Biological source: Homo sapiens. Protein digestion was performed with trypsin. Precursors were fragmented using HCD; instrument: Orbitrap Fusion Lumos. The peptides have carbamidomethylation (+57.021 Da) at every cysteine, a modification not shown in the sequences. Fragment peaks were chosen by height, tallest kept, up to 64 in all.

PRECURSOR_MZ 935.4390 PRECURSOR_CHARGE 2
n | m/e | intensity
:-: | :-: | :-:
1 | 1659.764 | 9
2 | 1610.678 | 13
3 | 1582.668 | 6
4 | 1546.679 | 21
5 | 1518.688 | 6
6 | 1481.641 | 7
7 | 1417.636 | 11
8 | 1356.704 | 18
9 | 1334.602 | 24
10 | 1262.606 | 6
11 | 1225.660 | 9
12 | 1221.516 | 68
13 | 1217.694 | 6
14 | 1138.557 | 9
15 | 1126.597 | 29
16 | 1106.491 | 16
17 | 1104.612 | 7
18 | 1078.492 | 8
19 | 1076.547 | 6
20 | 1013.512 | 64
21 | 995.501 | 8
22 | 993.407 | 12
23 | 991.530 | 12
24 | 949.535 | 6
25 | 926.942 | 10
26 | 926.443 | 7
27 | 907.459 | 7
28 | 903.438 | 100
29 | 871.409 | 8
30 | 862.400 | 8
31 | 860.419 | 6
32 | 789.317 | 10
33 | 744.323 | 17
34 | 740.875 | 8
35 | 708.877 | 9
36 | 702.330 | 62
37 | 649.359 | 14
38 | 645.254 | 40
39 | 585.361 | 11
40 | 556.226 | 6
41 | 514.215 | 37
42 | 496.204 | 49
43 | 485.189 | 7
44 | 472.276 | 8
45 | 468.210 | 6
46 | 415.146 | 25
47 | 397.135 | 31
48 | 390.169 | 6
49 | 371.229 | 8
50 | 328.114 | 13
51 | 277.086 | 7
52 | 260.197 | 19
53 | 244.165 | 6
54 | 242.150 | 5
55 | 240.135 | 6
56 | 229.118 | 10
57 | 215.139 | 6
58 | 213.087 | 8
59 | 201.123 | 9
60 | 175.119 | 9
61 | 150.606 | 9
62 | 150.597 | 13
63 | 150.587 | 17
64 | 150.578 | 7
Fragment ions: 260.197 [y(2) +LK], 649.359 [y(5) +LM(ox)E], 740.875 [y(13)^2], 789.317 [b(7)], 993.407 [b(9) +GF], 1106.491 [b(10) +I], 1221.516 [b(11) +D], 1334.602 [b(12) +L], 1481.641 [b(13) +M(ox)], 1610.678 [b(14) +E], 371.229 [y(3)-18], 472.276 [y(4)-64], 585.361 [y(5)-64], 708.877 [y(13)-64^2], 871.409 [y(15)-17^2], 1417.636 [b(13)-64], 1546.679 [b(14)-64], 1659.764 [b(15)-64], 1078.492 [a(10)], 903.438 [parent-64^2], 390.169 [LM(ox)E internal]
Candidates: {"(pyro)-QYDAGRDGFIDLM(ox)ELK": 0.99}
Formula: C82H124N20O28S
Monoisotopic mass: 1868.8615 Da
Intensity explained: 38%
Bonds covered: 8 of 15
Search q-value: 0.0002
Precursor neutral mass: 1868.863 Da